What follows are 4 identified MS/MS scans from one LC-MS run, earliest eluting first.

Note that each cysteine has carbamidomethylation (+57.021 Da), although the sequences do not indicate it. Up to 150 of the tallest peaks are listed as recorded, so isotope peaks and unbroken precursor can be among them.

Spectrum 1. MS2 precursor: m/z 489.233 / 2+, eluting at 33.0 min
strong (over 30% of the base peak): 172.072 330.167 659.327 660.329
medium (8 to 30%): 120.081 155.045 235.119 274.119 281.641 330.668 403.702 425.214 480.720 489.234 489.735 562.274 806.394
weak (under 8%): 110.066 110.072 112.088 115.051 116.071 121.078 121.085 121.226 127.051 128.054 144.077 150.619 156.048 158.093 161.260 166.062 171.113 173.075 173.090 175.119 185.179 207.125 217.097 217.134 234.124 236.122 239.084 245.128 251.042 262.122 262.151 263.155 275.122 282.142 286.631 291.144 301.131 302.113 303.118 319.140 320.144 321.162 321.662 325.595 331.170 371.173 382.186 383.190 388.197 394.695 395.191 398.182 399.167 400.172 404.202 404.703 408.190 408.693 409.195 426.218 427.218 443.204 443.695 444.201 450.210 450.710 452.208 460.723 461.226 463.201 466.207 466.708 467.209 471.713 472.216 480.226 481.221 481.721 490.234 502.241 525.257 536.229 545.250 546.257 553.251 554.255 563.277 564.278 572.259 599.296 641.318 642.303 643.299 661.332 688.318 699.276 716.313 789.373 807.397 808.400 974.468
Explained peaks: 110.072 (H immonium), 112.088 (R-17 immonium), 120.081 (F immonium), 121.085 (F immonium 13C), 144.077 (a2), 155.045 (b2-17), 156.048 (b2-17 13C), 158.093 (y1-17), 172.072 (b2), 173.075 (b2 13C), 175.119 (y1), 207.125 (internal PH-28), 235.119 (internal PH), 236.122 (internal PH 13C), 245.128 (y2-17), 262.151 (y2), 263.155 (y2 13C), 281.641 (y4^2+), 282.142 (y4^2+ 13C), 291.144 (a3), 301.131 (b3-18), 302.113 (b3-17), 303.118 (b3-17 13C), 319.140 (b3), 320.144 (b3 13C), 321.162 (y5-18^2+), 321.662 (y5-18^2+ 13C), 330.167 (y5^2+), 330.668 (y5^2+ 13C), 331.170 (y5^2+ 13C2), 382.186 (internal FPH), 394.695 (y6-18^2+), 395.191 (y6-17^2+), 398.182 (b4-18), 399.167 (b4-17), 400.172 (b4-17 13C), 403.702 (y6^2+), 404.202 (y6^2+ 13C), 404.703 (y6^2+ 13C2), 408.190 (y3-17), 425.214 (y3), 426.218 (y3 13C), 427.218 (y3 13C2), 452.208 (y7-17^2+), 460.723 (y7^2+), 461.226 (y7^2+ 13C), 480.226 (precursor-18^2+), 480.720 (precursor-17^2+), 481.221 (precursor-17^2+ 13C), 481.721 (precursor-17^2+ 13C2), 489.234 (precursor^2+), 489.735 (precursor^2+ 13C), 490.234 (precursor^2+ 13C2), 525.257 (a5), 536.229 (b5-17), 545.250 (y4-17), 546.257 (y4-17 13C), 553.251 (b5), 554.255 (b5 13C), 562.274 (y4), 563.277 (y4 13C), 564.278 (y4 13C2), 641.318 (y5-18), 642.303 (y5-17), 659.327 (y5), 660.329 (y5 13C), 661.332 (y5 13C2), 688.318 (a6), 716.313 (b6), 789.373 (y6-17), 806.394 (y6), 807.397 (y6 13C), 808.400 (y6 13C2)
Assignment: GNFPHYSR
ID confidence: high, 99%
Chemical formula: C44H60N14O12
Calculated mass: 976.4515 Da
Explained intensity: 90%
From protein: RNA 5'-monophosphate methyltransferase (BCDIN3D, Q7Z5W3)
Residues: 32-39

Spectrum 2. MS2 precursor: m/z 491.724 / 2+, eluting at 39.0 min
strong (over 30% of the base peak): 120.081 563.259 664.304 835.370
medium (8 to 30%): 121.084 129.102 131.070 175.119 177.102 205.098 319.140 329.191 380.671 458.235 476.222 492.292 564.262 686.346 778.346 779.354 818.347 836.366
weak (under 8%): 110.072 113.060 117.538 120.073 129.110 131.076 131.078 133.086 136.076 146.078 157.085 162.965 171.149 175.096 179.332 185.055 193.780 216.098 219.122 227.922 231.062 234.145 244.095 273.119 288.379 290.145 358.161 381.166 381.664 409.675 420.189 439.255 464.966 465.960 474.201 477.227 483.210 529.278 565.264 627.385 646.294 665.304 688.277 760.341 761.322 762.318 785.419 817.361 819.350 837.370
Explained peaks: 120.081 (F immonium), 121.084 (F immonium 13C), 175.119 (y1), 177.102 (a2), 205.098 (b2), 216.098 (internal NT), 273.119 (y2-17), 290.145 (y2), 319.140 (b3), 380.671 (y6-18^2+), 381.166 (y6-17^2+), 381.664 (y6-17^2+ 13C), 409.675 (y7-17^2+), 420.189 (b4), 476.222 (y3), 477.227 (y3 13C), 483.210 (precursor-17^2+), 563.259 (y4), 564.262 (y4 13C), 565.264 (y4 13C2), 646.294 (y5-18), 664.304 (y5), 665.304 (y5 13C), 760.341 (y6-18), 761.322 (y6-17), 778.346 (y6), 779.354 (y6 13C), 817.361 (y7-18), 818.347 (y7-17), 819.350 (y7-17 13C), 835.370 (y7), 836.366 (y7 13C), 837.370 (y7 13C2)
Assignment: FGNTSWDR
ID confidence: high, 99%
Chemical formula: C43H59N13O14
Calculated mass: 981.4304 Da
Explained intensity: 77%
From protein: RNA 5'-monophosphate methyltransferase (BCDIN3D, Q7Z5W3)
Residues: 250-257

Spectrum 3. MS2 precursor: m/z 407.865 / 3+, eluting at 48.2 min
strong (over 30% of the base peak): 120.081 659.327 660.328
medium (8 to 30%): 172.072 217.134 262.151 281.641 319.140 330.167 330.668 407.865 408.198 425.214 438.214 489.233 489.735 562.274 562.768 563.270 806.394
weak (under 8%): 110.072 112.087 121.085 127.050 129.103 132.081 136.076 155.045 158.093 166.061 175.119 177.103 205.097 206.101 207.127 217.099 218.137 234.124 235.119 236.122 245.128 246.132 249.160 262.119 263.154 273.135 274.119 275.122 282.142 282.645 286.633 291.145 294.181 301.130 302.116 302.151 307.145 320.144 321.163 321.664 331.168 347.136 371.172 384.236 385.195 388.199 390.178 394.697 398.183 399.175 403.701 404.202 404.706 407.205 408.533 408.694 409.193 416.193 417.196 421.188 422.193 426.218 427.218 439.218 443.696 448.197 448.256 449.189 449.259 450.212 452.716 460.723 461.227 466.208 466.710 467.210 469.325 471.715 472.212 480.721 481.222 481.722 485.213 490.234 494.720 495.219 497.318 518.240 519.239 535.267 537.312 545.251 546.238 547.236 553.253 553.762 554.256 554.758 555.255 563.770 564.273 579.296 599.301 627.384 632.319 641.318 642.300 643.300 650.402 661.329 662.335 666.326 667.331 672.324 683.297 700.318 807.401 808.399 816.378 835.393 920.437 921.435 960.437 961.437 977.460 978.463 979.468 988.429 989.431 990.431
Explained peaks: 110.072 (H immonium), 112.087 (R-17 immonium), 120.081 (F immonium), 121.085 (F immonium 13C), 136.076 (Y immonium), 158.093 (y1-17), 172.072 (internal GN), 175.119 (y1), 177.103 (internal FG-28), 205.097 (internal FG), 206.101 (internal FG 13C), 217.134 (a2), 218.137 (a2 13C), 234.124 (internal NF-28), 235.119 (internal PH), 236.122 (internal PH 13C), 245.128 (b2), 246.132 (b2 13C), 262.119 (internal NF), 262.151 (y2), 263.154 (y2 13C), 273.135 (internal HY-28), 281.641 (y4^2+), 282.142 (y4^2+ 13C), 282.645 (y4^2+ 13C2), 301.130 (internal HY), 302.151 (b3), 319.140 (internal FGN), 320.144 (internal FGN 13C), 321.163 (y5-18^2+), 321.664 (y5-18^2+ 13C), 330.167 (y5^2+), 330.668 (y5^2+ 13C), 331.168 (y5^2+ 13C2), 388.199 (a4), 394.697 (y6-18^2+), 398.183 (b4-18), 403.701 (y6^2+), 404.202 (y6^2+ 13C), 404.706 (y6^2+ 13C2), 407.205 (y3-18), 407.865 (precursor^3+), 408.198 (precursor^3+ 13C), 408.533 (precursor^3+ 13C2), 416.193 (b4), 417.196 (b4 13C), 425.214 (y3), 426.218 (y3 13C), 427.218 (y3 13C2), 460.723 (y7^2+), 461.227 (y7^2+ 13C), 466.208 (internal FGNF), 467.210 (internal FGNF 13C), 471.715 (b8-18^2+), 480.721 (b8^2+), 481.222 (b8^2+ 13C), 481.722 (b8^2+ 13C2), 485.213 (internal PHYS), 489.233 (y8^2+), 489.735 (y8^2+ 13C), 490.234 (y8^2+ 13C2), 545.251 (b5-18), 546.238 (b5-17), 553.762 (y9-18^2+), 554.256 (y9-17^2+), 554.758 (y9-17^2+ 13C), 555.255 (y9-17^2+ 13C2), 562.274 (y4), 562.768 (y9^2+), 563.270 (y9^2+ 13C), 563.770 (y9^2+ 13C2), 564.273 (y9^2+ 13C3), 641.318 (y5-18), 642.300 (b6-18), 643.300 (b6-18 13C), 659.327 (y5), 660.328 (y5 13C), 661.329 (y5 13C2), 662.335 (y5 13C3), 806.394 (y6), 807.401 (y6 13C), 808.399 (y6 13C2), 920.437 (y7), 921.435 (y7 13C), 960.437 (b8), 961.437 (b8 13C), 977.460 (y8), 978.463 (y8 13C), 979.468 (y8 13C2)
Assignment: PFGNFPHYSR
ID confidence: high, 99%
Chemical formula: C58H76N16O14
Calculated mass: 1220.5727 Da
Explained intensity: 88%
From protein: RNA 5'-monophosphate methyltransferase (BCDIN3D, Q7Z5W3)
Residues: 30-39

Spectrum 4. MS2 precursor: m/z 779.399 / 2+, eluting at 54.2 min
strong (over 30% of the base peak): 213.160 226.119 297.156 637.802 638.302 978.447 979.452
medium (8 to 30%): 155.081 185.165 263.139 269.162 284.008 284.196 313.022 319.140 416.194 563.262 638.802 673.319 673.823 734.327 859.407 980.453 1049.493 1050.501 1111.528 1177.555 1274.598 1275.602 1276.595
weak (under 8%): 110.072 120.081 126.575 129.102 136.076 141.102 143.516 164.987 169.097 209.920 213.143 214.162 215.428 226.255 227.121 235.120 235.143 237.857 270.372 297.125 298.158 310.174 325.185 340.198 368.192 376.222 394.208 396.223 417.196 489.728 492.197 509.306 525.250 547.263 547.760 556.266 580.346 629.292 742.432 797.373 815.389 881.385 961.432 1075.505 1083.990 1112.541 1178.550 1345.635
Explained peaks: 110.072 (H immonium), 120.081 (F immonium), 136.076 (Y immonium), 141.102 (internal AP-28), 155.081 (internal PG), 169.097 (internal AP), 185.165 (a2), 213.160 (b2), 214.162 (b2 13C), 226.119 (internal APG), 227.121 (internal APG 13C), 235.120 (internal PH), 284.196 (b3), 297.156 (internal APGA), 298.158 (internal APGA 13C), 319.140 (y2), 394.208 (internal PGAAP), 416.194 (y3), 417.196 (y3 13C), 489.728 (y8^2+), 509.306 (b6), 525.250 (y9^2+), 563.262 (y4), 580.346 (b7), 629.292 (y12-17^2+), 637.802 (y12^2+), 638.302 (y12^2+ 13C), 638.802 (y12^2+ 13C2), 673.319 (y13^2+), 673.823 (y13^2+ 13C), 734.327 (y6), 978.447 (y8), 979.452 (y8 13C), 980.453 (y8 13C2), 1049.493 (y9), 1050.501 (y9 13C), 1274.598 (y12), 1275.602 (y12 13C), 1276.595 (y12 13C2), 1345.635 (y13)
Assignment: VLAPGAAPFGNFPHY
ID confidence: high, 99%
Chemical formula: C76H104N18O18
Calculated mass: 1556.7776 Da
Explained intensity: 79%
From protein: RNA 5'-monophosphate methyltransferase (BCDIN3D, Q7Z5W3)
Residues: 23-37

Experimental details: The sample comes from Homo sapiens. Method used for fragmentation: HCD.